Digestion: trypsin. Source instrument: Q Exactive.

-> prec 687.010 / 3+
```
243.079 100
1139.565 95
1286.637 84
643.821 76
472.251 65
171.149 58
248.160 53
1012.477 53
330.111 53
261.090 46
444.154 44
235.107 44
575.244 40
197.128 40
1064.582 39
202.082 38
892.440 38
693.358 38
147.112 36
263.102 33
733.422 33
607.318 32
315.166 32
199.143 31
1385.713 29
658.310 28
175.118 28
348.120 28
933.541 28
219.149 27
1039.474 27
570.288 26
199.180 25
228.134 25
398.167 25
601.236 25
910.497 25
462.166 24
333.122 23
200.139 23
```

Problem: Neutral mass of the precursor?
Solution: (m/z − 1.00728) × 3 = 2058.008 Da.

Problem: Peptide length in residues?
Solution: Its length is 19 residues.

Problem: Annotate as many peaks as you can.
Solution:
147.112	y1
248.160	y2
910.497	y8
1139.565	y11
570.288	y11++
1286.637	y12
643.821	y12++
1385.713	y13
693.358	y13++
261.090	b2
348.120	b3
462.166	b4
575.244	b5
243.079	b2-H2O
330.111	b3-H2O
444.154	b4-H2O
171.149	internal VV-CO
199.143	internal VV
200.139	internal NI-CO
202.082	internal SN
228.134	internal NI
315.166	internal SNI
333.122	internal MSN

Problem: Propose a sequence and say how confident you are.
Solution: (+42.01)-SMSNIVVFGGDSHPELVTK [very high]

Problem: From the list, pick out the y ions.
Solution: y1, y2, y8, y11, y12 and y13.